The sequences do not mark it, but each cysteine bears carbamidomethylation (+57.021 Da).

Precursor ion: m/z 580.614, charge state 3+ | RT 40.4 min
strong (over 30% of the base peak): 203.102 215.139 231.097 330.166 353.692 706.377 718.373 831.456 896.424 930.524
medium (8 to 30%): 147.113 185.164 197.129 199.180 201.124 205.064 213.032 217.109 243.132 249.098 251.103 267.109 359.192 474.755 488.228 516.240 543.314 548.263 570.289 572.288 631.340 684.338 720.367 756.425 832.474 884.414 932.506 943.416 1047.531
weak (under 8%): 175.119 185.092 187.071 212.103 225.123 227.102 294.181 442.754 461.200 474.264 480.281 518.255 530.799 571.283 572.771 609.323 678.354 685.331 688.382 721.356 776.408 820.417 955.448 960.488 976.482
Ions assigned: [(147.113, "y1"), (197.129, "b2-CH4SO"), (359.192, "y3"), (570.289, "y5"), (943.416, "b8")]
Match: LM[Oxidation]HLTSDELNPNPDK - probable
Calculated mass: 1738.8196 Da
Bond coverage: 4 of 14
Protein match: NudC domain-containing protein 1 (NUDCD1, A0A3Q1N2D0)
Species: Bos taurus
Precursor neutral mass: 1738.820 Da
Residues the ladder does not order: L1-E8, L9-N10, P11-N12, P13-D14
Looks chimeric with: TEVISLQNEK, 2+, precursor 580.81. Ions: b2 231.097, b3 330.166, y4 518.255, y5 631.340, y6 718.373, y7 831.456, y8 930.524

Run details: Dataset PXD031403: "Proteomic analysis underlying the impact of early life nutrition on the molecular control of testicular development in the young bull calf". The specimen is from Bos taurus. Sample details: material: testes parenchyma. The protein sample was treated with trypsin for digestion. MS/MS on Q Exactive, fragmentation by HCD.